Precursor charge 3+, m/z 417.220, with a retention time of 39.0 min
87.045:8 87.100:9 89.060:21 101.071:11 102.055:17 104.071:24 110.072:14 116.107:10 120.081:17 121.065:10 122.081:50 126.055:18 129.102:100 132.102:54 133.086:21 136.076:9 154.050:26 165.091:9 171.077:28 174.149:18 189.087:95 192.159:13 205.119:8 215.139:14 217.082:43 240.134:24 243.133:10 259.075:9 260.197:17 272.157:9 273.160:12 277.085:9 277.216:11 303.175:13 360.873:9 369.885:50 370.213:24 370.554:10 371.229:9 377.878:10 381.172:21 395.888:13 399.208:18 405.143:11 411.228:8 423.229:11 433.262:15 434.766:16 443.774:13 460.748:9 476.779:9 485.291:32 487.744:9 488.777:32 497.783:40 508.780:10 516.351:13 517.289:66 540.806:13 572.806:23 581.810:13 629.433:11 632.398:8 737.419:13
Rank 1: SEM[Oxidation]EQLKKQI, tentative, 45% or SEM[Oxidation]EQLKQKL, tentative, 40%
Identified fragments under the best match: {"101.071": "imm Q", "102.055": "imm E", "132.102": "y1", "189.087": "a2", "217.082": "b2", "243.133": "y2-NH3", "371.229": "y3-NH3", "395.888": "prec-CH4SO 3+", "405.143": "M[Oxidation]EQ internal", "434.766": "y7-H2O 2+", "443.774": "y7 2+", "485.291": "y8-CH4SO 2+", "508.780": "y8-NH3 2+", "516.351": "y4", "517.289": "y8 2+", "572.806": "y9-H2O 2+", "581.810": "y9 2+", "629.433": "y5"}

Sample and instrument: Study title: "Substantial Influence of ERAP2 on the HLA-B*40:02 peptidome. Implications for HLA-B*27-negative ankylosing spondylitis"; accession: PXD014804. The material is from Homo sapiens. Sample conditions: strain: HMy2.C1R transfected with HLA-B*40:02; material: B lymphoblastoid cells; extract: HLA class I-bound peptides (W6/32 immunoaffinity, acid elution). The samples were not digested with a protease. Mass spectrometer: Q Exactive. Fragmentation method: HCD.